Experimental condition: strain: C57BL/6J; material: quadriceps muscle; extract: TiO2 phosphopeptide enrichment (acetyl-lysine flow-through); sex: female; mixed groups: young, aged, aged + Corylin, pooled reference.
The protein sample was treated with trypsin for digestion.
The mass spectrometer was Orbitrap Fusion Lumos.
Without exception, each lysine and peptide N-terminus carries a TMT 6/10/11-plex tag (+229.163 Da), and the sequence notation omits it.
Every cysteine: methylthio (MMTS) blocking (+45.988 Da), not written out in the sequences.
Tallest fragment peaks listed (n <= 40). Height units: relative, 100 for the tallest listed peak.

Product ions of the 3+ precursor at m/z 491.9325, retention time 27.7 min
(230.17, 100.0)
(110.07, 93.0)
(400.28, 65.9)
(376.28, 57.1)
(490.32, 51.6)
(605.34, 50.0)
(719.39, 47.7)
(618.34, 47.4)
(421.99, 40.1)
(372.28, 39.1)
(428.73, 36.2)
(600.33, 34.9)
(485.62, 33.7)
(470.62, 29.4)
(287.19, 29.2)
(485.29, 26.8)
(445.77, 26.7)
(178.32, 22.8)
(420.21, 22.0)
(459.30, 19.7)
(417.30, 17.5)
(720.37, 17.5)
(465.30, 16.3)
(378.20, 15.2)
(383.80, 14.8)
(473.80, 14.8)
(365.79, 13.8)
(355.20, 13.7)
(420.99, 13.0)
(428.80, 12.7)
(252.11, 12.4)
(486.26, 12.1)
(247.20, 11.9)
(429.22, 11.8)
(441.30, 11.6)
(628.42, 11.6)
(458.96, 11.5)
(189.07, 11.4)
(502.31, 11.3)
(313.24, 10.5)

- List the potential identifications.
  GIW(diox)HNDNK
Confidence: good

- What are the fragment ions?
    376.28 y(1)+
  490.32 y(2)+
  605.34 y(3)+
  719.39 y(4)+
  428.73 y(5)++
  287.19 b(1)+
  400.28 b(2)+
  618.34 b(3)+
  378.20 b(4)++
  420.21 y(5)-NH3++
  600.33 b(3)-H2O+
  372.28 a(2)+
  486.26 precursor-NH3+++
  252.11 internal HN
  110.07 immonium H
  230.17 whole tag

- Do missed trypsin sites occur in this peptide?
  There are none.

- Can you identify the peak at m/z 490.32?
  m/z 490.32 is assigned as y(2)+, that is, the last 2 residues (NK), charge 1+.

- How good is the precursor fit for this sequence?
  Against the calculated m/z of 491.9332, the error is -1.4 ppm.